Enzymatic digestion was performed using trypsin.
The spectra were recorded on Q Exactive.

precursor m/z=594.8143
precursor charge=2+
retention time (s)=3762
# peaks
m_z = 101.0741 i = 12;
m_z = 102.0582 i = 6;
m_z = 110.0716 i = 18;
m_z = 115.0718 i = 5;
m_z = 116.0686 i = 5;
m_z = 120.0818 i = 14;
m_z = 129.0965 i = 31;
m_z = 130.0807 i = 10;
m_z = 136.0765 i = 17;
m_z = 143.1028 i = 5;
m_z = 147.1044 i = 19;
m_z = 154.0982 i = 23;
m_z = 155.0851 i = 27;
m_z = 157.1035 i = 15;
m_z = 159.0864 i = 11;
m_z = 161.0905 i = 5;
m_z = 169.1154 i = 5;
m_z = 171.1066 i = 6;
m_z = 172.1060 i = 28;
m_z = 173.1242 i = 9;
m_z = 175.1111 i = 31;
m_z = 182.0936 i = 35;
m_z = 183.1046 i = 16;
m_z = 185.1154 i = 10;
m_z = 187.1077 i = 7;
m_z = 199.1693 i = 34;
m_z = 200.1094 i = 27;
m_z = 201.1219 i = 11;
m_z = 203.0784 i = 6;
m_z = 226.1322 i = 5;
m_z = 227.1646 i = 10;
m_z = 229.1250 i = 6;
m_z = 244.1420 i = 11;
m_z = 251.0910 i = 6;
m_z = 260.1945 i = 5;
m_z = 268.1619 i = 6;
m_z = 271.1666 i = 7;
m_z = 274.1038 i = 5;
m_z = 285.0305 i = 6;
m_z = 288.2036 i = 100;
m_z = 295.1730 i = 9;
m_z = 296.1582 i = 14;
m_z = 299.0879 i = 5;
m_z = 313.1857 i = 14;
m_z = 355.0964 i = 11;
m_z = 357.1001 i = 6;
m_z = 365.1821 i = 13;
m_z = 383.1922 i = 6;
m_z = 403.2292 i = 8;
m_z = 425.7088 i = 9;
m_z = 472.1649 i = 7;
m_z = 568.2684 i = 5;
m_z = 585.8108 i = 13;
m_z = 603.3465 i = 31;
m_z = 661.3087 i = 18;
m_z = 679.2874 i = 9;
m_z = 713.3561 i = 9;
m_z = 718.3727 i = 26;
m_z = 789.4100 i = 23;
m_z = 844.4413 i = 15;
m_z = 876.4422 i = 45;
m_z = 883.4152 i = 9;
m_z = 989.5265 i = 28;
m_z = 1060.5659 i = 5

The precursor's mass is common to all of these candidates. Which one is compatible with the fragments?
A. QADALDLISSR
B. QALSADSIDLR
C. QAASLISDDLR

Answer B: QALSADSIDLR. Counting the matched b and y ions gives 2 for A, 9 for B and 5 for C.

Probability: 0.99
Assignments:
288.20	y2
403.23	y3
603.35	y5
718.37	y6
789.41	y7
876.44	y8
989.53	y9
1060.57	y10
313.19	b3
182.09	b2-H2O
295.17	b3-H2O
296.16	b3-NH3
383.19	b4-NH3
568.27	b6-H2O
883.42	b9-H2O
172.11	a2
585.81	p-H2O++
201.12	internal LS
274.10	internal SAD